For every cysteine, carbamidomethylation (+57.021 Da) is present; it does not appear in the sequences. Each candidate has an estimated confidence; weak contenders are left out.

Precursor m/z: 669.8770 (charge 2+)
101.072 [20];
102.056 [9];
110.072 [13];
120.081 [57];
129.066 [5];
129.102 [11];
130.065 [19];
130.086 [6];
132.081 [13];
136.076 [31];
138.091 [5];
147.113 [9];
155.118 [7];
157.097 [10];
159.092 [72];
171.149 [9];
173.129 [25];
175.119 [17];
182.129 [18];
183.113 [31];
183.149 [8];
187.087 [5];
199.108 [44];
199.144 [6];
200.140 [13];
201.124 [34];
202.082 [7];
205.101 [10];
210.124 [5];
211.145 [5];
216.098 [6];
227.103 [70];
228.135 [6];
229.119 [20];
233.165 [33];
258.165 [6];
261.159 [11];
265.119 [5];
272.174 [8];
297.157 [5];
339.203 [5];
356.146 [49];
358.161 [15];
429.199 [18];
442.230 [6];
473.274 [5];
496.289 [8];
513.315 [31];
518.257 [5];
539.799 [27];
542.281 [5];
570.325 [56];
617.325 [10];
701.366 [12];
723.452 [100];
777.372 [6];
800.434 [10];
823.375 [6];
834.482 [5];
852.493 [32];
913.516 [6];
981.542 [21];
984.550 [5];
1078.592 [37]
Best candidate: FLPEEPLPLQR
P(correct): 0.99
PTMs: none; Elemental formula: C63H99N15O17; Precursor error: +3.8 ppm; Backbone bonds with an ion: 6 of 10
Identified fragments:
101.072	imm(Q)
102.056	imm(E)
120.081	imm(F)
175.119	y1
233.165	a2
261.159	b2
339.203	internal PLQ
356.146	internal PEE
496.289	y4-NH3
513.315	y4
539.799	y9^2
723.452	y6
834.482	y7-H2O
852.493	y7
981.542	y8
1078.592	y9

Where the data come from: Protein cleavage by trypsin. Fragmentation = HCD.